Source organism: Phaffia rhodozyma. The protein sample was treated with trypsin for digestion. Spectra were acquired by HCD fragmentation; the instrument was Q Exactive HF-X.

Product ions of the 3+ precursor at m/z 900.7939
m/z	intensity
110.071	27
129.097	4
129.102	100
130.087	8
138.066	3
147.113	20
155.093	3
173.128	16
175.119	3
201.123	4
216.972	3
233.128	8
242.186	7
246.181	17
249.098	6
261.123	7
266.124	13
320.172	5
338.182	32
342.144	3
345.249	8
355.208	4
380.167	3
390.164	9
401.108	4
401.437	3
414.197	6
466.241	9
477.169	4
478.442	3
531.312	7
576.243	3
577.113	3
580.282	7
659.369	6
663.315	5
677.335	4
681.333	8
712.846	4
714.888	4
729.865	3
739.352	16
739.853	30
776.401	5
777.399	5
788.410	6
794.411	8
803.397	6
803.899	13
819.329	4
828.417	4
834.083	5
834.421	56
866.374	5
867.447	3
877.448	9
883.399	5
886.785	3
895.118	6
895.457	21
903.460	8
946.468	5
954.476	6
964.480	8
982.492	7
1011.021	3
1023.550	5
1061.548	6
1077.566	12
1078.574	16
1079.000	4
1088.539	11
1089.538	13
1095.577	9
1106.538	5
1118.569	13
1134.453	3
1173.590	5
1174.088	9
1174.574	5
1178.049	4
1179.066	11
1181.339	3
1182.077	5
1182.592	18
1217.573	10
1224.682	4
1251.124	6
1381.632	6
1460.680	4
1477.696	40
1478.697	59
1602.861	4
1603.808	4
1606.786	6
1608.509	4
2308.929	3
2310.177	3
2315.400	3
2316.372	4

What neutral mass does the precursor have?
Mass (neutral) 2699.360 Da, computed as (m/z − 1.00728) × 3.

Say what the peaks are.
147.113 [y1 +K] | 246.181 [y2 +V] | 345.249 [y3 +V] | 173.128 [y3++] | 531.312 [y5 +GE] | 659.369 [y6 +Q] | 788.410 [y7 +E] | 1088.539 [y9 +WN] | 1217.573 [y10 +E] | 1477.696 [y12 +PY] | 739.352 [y12++] | 803.397 [y13++ +K] | 903.460 [y15++ +SL] | 834.083 [y21+++] | 201.123 [b2 +TV] | 338.182 [b3 +H] | 466.241 [b4 +Q] | 580.282 [b5 +N] | 681.333 [b6 +T] | 794.411 [b7 +I] | 895.457 [b8 +T] | 982.492 [b9 +S] | 1095.577 [b10 +L] | 129.102 [y1-H2O] | 130.087 [y1-NH3] | 1460.680 [y12-NH3] | 1173.590 [y20-NH3++] | 320.172 [b3-H2O] | 663.315 [b6-H2O] | 776.401 [b7-H2O] | 877.448 [b8-H2O] | 964.480 [b9-H2O] | 1077.566 [b10-H2O] | 895.118 [precursor-NH3+++] | 233.128 [internal PY-CO] | 242.186 [internal LK] | 261.123 [internal PY] | 266.124 [internal HQ] | 380.167 [internal HQN] | 390.164 [internal PYE] | 414.197 [internal QGEV] | 576.243 [internal PYEW] | 819.329 [internal PYEWNE] | 110.071 [immonium H] | 1078.574 [b10-H2O isotope] | 1089.538 [y9 isotope] | 1174.088 [y20-NH3++ isotope] | 1478.697 [y12 isotope]

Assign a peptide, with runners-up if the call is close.
TVHQNTITSLKPYEWNEQGEVVK
Chance of being right: 0.99